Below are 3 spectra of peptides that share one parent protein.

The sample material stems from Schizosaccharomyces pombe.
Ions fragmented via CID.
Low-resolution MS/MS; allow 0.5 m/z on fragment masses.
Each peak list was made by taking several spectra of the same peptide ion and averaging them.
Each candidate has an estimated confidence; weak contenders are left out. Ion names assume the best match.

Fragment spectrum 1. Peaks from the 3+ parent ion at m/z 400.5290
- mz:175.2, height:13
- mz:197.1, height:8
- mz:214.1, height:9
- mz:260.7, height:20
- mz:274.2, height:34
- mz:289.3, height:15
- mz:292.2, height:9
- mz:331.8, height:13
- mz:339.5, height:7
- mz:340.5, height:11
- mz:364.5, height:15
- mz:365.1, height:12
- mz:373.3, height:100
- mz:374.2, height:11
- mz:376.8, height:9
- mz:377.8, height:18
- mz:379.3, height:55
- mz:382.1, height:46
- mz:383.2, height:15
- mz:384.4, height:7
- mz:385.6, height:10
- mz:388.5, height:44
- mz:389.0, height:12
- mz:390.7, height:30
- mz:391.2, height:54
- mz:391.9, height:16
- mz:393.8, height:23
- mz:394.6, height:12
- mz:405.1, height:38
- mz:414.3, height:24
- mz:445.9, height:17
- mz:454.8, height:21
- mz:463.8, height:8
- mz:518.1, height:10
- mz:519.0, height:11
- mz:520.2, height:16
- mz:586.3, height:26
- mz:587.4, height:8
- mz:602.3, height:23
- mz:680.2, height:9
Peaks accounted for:
* 175.2 = y1
* 274.2 = y2
* 373.3 = y3
* 520.2 = y4
* 260.7 = y4^2
* 289.3 = y5^2
* 339.5 = y6^2
* 519.0 = y9^2
* 292.2 = b2
* 680.2 = b6
* 414.3 = b7^2
* 463.8 = b8^2
* 379.3 = a3
* 454.8 = y8^2 or b8-H2O^2
* 374.2 = y3+i
Matches:
* YKDDTGM[+15.9949]VVR	99%

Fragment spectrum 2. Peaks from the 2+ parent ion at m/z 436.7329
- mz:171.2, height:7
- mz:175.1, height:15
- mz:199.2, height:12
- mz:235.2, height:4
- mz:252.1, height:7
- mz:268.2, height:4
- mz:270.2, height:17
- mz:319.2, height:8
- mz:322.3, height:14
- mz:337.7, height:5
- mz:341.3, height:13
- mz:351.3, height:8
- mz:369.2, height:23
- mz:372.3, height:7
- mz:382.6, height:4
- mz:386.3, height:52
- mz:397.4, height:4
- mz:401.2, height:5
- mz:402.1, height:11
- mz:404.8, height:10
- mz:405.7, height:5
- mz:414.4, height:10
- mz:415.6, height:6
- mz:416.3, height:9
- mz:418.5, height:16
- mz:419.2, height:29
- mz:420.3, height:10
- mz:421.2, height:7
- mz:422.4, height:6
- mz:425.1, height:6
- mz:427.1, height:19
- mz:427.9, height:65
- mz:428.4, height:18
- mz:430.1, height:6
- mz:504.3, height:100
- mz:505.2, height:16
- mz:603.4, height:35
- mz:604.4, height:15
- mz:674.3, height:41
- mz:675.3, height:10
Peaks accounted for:
* 175.1 = y1
* 319.2 = y3
* 504.3 = y5
* 603.4 = y6
* 674.3 = y7
* 337.7 = y7^2
* 386.3 = y8^2
* 199.2 = b2
* 270.2 = b3
* 369.2 = b4
* 252.1 = b3-H2O
* 351.3 = b4-H2O
* 171.2 = a2
* 341.3 = a4
* 427.9 = prec-H2O^2
* 505.2 = y5+i
* 604.4 = y6+i
* 675.3 = y7+i
Matches:
* TPAVANGSR	99%

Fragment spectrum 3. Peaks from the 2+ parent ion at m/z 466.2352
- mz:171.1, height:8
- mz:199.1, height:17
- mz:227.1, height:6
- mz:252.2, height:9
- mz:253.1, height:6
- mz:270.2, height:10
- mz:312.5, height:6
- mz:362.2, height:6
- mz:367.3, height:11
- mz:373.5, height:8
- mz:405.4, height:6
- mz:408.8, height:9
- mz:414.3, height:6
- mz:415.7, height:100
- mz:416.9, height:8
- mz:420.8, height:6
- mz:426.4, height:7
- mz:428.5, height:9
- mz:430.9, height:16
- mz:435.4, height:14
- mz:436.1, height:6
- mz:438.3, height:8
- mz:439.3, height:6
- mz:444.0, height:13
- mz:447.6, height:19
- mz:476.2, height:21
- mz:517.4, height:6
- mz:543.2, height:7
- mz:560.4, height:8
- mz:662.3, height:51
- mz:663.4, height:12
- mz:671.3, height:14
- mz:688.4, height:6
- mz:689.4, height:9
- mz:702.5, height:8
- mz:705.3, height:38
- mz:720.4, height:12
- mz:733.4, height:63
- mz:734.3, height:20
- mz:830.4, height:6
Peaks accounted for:
* 362.2 = y4
* 476.2 = y5
* 662.3 = y6
* 733.4 = y7
* 367.3 = y7^2
* 830.4 = y8
* 415.7 = y8^2
* 199.1 = b2
* 270.2 = b3
* 252.2 = b3-H2O
* 438.3 = b4-H2O
* 171.1 = a2
* 663.4 = y6+i
* 734.3 = y7+i
Matches:
* TPAWNSGAK	99%

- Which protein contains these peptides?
  Transcription elongation factor spt5 (spt5, O13936).

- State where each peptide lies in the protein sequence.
  YKDDTGMVVR (534-543), TPAVANGSR (818-826), TPAWNSGAK (890-898).

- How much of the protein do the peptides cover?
  28/990 residues (3%).